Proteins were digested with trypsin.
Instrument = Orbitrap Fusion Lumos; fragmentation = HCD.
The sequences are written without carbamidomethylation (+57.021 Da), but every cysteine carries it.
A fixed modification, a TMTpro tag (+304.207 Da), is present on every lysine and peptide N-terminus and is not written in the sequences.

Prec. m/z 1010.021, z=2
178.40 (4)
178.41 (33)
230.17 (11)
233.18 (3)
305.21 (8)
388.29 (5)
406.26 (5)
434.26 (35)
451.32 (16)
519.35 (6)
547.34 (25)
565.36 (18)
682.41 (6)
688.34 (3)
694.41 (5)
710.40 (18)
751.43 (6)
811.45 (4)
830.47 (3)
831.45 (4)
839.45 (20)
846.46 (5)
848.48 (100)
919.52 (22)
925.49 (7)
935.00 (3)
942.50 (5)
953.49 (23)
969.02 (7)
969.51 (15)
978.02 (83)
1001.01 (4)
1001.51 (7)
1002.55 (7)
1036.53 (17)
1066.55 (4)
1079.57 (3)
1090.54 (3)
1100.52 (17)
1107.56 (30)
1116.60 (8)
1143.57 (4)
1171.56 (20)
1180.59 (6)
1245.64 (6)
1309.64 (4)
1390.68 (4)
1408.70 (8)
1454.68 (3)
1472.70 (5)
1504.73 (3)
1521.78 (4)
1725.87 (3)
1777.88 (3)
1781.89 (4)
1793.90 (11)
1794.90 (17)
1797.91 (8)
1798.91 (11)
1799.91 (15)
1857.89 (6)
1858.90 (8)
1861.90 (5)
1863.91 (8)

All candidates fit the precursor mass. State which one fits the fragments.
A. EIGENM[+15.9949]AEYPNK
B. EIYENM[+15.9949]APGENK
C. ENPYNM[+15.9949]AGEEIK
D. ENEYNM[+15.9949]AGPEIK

B
Match counts for b and y ions: 6 for A, 18 for B, 2 for C and 2 for D.

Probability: 0.99
Fragment ions: y1 (451.32) | y2 (565.36) | y3 (694.41) | y4 (751.43) | y5 (848.48) | y6 (919.52) | y7 (1066.55) | y8 (1180.59) | y9 (1309.64) | y10 (1472.70) | b1 (434.26) | b2 (547.34) | b3 (710.40) | b4 (839.45) | b5 (953.49) | b6 (1100.52) | b7 (1171.56) | b10 (1454.68) | y5-H2O (830.47) | y5-NH3 (831.45) | y7-CH4SO (1002.55) | y8-CH4SO (1116.60) | y9-CH4SO (1245.64) | y10-CH4SO (1408.70) | y11-CH4SO (1521.78) | b6-CH4SO (1036.53) | b7-CH4SO (1107.56) | b10-CH4SO (1390.68) | b11-CH4SO (1504.73) | a1 (406.26) | a2 (519.35) | a3 (682.41) | a4 (811.45) | a5 (925.49) | a7 (1143.57) | parent-CH4SO++ (978.02) | parent-H2O++ (1001.01) | parent-NH3++ (1001.51) | whole tag (305.21)